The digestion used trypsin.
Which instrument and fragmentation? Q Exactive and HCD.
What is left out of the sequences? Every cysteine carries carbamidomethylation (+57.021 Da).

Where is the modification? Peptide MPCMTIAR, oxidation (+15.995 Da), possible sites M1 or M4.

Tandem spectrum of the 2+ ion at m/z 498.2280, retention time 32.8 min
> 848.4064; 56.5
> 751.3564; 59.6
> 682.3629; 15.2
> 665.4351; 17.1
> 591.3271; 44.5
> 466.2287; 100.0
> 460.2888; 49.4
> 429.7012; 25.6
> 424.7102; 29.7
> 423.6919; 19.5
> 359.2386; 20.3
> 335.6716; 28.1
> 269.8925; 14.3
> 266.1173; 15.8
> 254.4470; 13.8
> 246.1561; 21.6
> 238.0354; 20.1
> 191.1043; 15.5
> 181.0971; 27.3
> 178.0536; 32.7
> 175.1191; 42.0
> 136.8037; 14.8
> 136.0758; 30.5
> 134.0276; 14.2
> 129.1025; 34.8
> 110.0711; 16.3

Take y5 at 591.3271, y6 at 751.3564 and y7 at 848.4064: this evidence fits M1 and not M4. Site assignment: M1 (M[Oxidation]PCMTIAR).

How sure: 0.99
Marked peaks: 175.1191 is y1; 246.1561 is y2; 359.2386 is y3; 460.2888 is y4; 591.3271 is y5; 751.3564 is y6; 848.4064 is y7; 424.7102 is y7++; 181.0971 is b2-CH4SO; 466.2287 is precursor-CH4SO++